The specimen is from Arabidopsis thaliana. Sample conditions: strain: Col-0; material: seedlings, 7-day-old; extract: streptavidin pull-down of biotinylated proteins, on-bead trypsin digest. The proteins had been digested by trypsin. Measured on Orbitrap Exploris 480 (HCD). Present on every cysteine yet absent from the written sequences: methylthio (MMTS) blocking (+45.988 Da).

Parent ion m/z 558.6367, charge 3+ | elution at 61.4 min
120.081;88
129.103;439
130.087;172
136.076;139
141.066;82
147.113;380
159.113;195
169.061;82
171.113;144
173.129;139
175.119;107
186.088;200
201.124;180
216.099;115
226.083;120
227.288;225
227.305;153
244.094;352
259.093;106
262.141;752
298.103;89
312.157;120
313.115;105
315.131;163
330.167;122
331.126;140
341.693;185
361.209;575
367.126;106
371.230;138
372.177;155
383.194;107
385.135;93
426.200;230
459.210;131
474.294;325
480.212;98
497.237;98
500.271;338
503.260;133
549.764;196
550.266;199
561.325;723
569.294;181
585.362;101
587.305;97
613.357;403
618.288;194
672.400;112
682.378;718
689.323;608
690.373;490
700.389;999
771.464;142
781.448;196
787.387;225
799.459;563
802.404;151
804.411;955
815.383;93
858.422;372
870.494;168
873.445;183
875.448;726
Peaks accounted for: 129.10 (y1-H2O); 130.09 (y1-NH3); 147.11 (y1); 171.11 (internal-VA); 173.13 (internal-LS-CO); 186.09 (internal-AN); 201.12 (internal-LS); 216.10 (internal-NE-CO); 226.08 (internal-NE-H2O); 244.09 (internal-NE); 259.09 (internal-EE); 262.14 (y2); 312.16 (internal-ELS-H2O); 313.12 (internal-NES-H2O); 315.13 (internal-ANE); 330.17 (internal-ELS); 331.13 (internal-NES); 341.69 (b6-H2O++); 361.21 (y3); 371.23 (b3); 372.18 (internal-IEE); 459.21 (internal-EELS); 474.29 (y4); 500.27 (b4); 561.33 (y5); 585.36 (a5); 613.36 (b5); 682.38 (b6-H2O); 690.37 (y6); 700.39 (b6); 771.46 (a7); 781.45 (b7-H2O); 787.39 (y7-NH3); 799.46 (b7); 804.41 (y7); 858.42 (y8-NH3); 870.49 (b8); 875.45 (y8)
Putative peptide: KIEELSVANESLVDK 0.99
Modifications: none; Matched intensity: 75%; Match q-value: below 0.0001; Precursor neutral mass: 1672.888 Da; Order not fixed by the main ion series: K1-E3